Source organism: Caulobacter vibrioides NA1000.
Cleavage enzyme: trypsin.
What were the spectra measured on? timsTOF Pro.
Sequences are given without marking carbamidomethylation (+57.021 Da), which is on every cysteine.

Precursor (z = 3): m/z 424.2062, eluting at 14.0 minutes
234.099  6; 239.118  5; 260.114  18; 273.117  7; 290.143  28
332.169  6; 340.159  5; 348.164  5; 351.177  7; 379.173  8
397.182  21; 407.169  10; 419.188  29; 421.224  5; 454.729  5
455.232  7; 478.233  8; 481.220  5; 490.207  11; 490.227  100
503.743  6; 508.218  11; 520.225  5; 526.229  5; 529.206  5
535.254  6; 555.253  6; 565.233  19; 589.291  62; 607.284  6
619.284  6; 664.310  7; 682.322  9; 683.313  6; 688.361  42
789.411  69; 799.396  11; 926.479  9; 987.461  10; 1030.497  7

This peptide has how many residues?
12 amino acid residues.

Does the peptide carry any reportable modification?
No, nothing to report.

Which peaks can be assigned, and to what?
y2	290.143
y3	419.188
y4	490.227
y5	589.291
y6	688.361
y7	789.411
y8	926.479
y11²⁺	607.284
b7	682.322
y2-NH3	273.117
y8-H2O²⁺	454.729
y8-NH3²⁺	455.232
b6-H2O	565.233
b7-H2O	664.310
THT internal	340.159
GTHT internal	397.182

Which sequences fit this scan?
- GEGTHTVVAEDR | 99%

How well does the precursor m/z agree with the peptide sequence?
The theoretical m/z is 424.2056, which gives an error of +1.4 ppm.